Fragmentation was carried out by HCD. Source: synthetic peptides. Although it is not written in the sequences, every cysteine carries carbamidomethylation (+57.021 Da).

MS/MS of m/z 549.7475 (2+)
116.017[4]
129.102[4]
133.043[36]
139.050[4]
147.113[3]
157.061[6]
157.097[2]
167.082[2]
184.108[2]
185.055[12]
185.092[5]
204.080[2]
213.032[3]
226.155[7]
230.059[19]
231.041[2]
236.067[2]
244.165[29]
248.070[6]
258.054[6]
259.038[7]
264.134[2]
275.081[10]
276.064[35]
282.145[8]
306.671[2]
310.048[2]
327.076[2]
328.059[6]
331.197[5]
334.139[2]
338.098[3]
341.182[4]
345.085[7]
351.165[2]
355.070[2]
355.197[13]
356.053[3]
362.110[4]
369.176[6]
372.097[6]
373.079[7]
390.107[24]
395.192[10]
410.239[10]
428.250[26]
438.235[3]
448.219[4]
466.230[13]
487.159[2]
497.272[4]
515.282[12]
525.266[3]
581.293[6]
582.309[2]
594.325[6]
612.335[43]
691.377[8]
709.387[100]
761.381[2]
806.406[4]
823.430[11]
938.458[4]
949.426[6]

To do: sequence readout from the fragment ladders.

The neutral mass calculated from the precursor m/z 549.7475 and charge 2+ is 1097.480 Da.

y ladder from the C-terminus, baseline water + proton = 19.018:
y1 147.113: +128.095 = K
y2 244.165: +97.052 = P
y3 331.197: +87.032 = S
y4 428.250: +97.053 = P
y5 515.282: +87.032 = S
y6 612.335: +97.053 = P
y7 709.387: +97.052 = P
y8 823.430: +114.043 = N
y9 938.458: +115.028 = D
Interval from the last y ion to the full peptide (MH+): 160.03 = C(+57.02)

b fragments, read from the N-terminus, starting with one proton (1.007):
b2 276.064: +275.057 = a gap consistent with C(+57.02) + D
b3 390.107: +114.043 = N
b4 487.159: +97.052 = P

The peptide matched here is CDNPPSPSPK; its mass is calculated as 1097.481 Da.

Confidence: 0.99
Fragment ions: {"129.102": "y1-H2O", "133.043": "a1", "147.113": "y1", "157.097": "internal PS-CO", "167.082": "internal PS-H2O", "185.092": "internal PS", "226.155": "y2-H2O", "244.165": "y2", "248.070": "a2", "258.054": "b2-H2O", "264.134": "internal PPS-H2O", "276.064": "b2", "282.145": "internal PPS", "306.671": "y6 2+", "331.197": "y3", "355.197": "y7 2+", "362.110": "a3", "369.176": "internal PSPS", "372.097": "b3-H2O", "373.079": "b3-NH3", "390.107": "b3", "410.239": "y4-H2O", "428.250": "y4", "466.230": "internal PPSPS", "487.159": "b4", "497.272": "y5-H2O", "515.282": "y5", "594.325": "y6-H2O", "612.335": "y6", "691.377": "y7-H2O", "709.387": "y7", "806.406": "y8-NH3", "823.430": "y8", "938.458": "y9"}